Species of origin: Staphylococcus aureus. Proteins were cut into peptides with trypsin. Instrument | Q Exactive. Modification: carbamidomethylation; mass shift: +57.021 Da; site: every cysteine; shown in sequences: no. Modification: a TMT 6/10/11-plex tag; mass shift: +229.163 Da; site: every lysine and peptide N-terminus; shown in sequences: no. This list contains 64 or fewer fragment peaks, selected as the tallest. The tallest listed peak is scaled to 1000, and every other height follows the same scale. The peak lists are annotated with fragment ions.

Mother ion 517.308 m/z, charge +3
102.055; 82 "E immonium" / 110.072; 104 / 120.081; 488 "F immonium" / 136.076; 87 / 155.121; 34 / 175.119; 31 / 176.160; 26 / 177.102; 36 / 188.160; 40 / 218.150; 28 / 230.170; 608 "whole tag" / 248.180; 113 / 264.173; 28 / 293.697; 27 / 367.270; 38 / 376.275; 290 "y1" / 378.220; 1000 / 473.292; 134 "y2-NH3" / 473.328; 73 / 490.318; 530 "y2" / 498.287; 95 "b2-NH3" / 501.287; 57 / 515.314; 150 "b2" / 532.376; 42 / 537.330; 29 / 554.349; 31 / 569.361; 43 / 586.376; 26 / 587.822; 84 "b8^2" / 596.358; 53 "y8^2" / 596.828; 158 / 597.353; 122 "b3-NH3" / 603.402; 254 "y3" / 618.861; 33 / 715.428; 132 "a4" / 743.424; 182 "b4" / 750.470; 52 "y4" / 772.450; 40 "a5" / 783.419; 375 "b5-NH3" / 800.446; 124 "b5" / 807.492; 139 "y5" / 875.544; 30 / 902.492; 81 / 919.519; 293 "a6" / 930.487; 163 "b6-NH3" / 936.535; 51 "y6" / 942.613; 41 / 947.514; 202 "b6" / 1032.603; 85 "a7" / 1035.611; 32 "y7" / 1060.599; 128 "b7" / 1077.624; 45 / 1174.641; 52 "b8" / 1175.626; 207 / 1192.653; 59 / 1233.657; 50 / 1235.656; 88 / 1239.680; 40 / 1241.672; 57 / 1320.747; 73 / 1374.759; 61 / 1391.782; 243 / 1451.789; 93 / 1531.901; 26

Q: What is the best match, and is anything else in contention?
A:
- ERVEGFLNK (confidence 0.99)

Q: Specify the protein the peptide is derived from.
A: Maebl (CNH36_09280, A0AAU8X150), residues 84 to 92 (shared; other genes: 21).